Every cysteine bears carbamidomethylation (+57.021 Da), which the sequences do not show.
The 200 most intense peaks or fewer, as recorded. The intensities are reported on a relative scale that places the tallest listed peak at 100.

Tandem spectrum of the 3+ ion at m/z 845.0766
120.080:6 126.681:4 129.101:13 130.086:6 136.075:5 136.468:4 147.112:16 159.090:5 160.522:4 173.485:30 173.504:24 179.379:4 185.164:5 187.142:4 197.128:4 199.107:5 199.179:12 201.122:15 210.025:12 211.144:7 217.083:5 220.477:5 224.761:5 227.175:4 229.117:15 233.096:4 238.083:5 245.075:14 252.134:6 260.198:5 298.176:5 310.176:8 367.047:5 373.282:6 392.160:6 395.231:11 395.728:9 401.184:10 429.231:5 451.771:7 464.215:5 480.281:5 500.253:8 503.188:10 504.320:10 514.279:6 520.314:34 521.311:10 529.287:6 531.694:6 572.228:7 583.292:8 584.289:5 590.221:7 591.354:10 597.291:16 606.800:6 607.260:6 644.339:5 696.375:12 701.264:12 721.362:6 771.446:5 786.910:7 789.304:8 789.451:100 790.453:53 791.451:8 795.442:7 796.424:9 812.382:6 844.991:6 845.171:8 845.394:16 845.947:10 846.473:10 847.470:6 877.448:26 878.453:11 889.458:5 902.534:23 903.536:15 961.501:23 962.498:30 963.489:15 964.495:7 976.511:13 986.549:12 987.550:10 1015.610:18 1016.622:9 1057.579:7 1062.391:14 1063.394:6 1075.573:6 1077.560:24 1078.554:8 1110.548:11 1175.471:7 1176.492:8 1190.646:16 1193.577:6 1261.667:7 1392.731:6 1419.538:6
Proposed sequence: MENQSENNDIDEVIIPTAPLYK
Probability: 0.99
Close rivals: n/a
Modifications: none
Explained intensity: 39%
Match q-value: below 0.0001
Taxon: Mus musculus
Stretches of unproven order: M1-Q4, E6-D9, D11-E12, P16-T17, P19-L20
Matched peaks: 789.451 = y7, 790.453 = y7 13C, 520.314 = y4, 902.534 = y8, 1015.610 = y9, 147.112 = y1, 963.489 = y17-H2O^2, 903.536 = y8 13C, 1062.391 = b9, 129.101 = y1-H2O, 701.264 = b6-H2O, 395.231 = y7^2, 503.188 = b4, 591.354 = y5, 395.728 = y7^2 13C, 1016.622 = y9 13C, 310.176 = y2, 791.451 = y7 13C2, 451.771 = y8^2, 1175.471 = b10, 590.221 = b5, 1063.394 = b9 13C, 1419.538 = b12, 130.086 = y1-NH3, 136.075 = immonium Y, 480.281 = internal-PTAPL, 771.446 = y7-H2O, 233.096 = a2
Another precursor seems to contribute: VPTMALTVGVGTVMDAK [z=2] - 197.128 = b2, 298.176 = b3, 464.215 = y4, 500.253 = b5, 877.448 = y9, 976.511 = y10, 1077.560 = y11, 1190.646 = y12, 1392.731 = y14

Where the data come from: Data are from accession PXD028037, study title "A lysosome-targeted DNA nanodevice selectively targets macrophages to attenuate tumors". Material from Mus musculus was analysed. The protein sample was treated with trypsin for digestion. Acquisition: HCD on Orbitrap Fusion Lumos.